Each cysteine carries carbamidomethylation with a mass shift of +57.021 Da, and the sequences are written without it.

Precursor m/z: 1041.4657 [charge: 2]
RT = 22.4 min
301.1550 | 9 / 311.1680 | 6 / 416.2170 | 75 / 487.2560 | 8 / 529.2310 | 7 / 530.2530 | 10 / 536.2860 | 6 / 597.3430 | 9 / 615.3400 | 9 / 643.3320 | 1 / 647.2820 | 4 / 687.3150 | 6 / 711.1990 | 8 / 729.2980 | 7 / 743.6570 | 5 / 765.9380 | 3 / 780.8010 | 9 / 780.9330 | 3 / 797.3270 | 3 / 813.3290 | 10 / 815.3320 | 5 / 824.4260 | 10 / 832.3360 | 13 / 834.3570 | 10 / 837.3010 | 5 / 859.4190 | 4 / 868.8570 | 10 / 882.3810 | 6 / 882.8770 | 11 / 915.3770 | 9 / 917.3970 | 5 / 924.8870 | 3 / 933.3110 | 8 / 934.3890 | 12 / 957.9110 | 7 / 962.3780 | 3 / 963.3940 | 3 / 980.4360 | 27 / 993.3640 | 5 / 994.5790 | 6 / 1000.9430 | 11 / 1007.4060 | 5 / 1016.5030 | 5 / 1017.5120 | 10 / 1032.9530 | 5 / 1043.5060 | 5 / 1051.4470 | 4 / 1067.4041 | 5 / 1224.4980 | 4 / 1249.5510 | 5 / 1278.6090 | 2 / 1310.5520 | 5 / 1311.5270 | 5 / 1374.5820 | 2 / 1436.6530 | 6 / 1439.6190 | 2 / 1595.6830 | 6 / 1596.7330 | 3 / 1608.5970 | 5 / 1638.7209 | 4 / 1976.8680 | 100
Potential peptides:
* TLLEGEESRM[+15.9949]SGECAPNVS | 0.99
PTMs: oxidation on M10 | Theoretical neutral mass: 2080.9041 Da | Mass error: +6.1 ppm | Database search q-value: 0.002 | Protein: Keratin, type II cytoskeletal 1 (KRT1, P04264) | Neutral mass: 2080.917 Da | Peptide ends: one end was not made by the enzyme | Residues whose order the peaks leave open: T1-L2, L3-E4, G5-E6, M10-S11, G12-E13, N17-V18
Peak annotations: y4+ (416.2170), y5+ (487.2560), y6+ (647.2820), y10+ (1067.4041), y12+ (1310.5520), y15++ (813.3290), y17++ (934.3890), b6+ (643.3320), b8+ (859.4190), b11+ (1249.5510), b14+ (1595.6830), b16++ (882.3810), b18+ (1976.8680), y3-H2O+ (301.1550), y8-H2O+ (815.3320), y15-NH3+ (1608.5970), y16-H2O++ (868.8570), b18-NH3++ (980.4360), precursor-NH3++ (1032.9530), b16++ M+1 (882.8770)

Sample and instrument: Sample organism: Chlamydomonas reinhardtii. Protease used: trypsin. Acquired on Q Exactive.